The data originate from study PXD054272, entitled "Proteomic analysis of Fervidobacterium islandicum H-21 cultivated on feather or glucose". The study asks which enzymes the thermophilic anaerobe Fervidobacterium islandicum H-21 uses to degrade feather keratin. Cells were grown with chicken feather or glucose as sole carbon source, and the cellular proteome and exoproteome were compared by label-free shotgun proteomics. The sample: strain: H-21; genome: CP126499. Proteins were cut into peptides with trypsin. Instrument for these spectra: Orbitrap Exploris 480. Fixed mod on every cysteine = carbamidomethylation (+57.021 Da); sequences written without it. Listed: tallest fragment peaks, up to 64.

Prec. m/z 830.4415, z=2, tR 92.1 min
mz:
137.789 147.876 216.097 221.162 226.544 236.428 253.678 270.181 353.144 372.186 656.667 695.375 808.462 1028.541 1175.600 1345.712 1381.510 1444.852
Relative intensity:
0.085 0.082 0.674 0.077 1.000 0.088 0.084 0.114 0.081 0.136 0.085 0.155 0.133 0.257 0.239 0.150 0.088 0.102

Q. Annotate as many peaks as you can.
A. 216.10 [b2], 270.18 [internal VGL], 372.19 [b4], 695.38 [y6], 808.46 [y7], 1028.54 [y9], 1175.60 [y10], 1345.71 [y12]

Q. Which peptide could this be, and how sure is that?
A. TNVGLFGYIYNATVK
Confidence in the match: confident
Competing matches: none found

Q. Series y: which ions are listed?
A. y6, y7, y9, y10 and y12.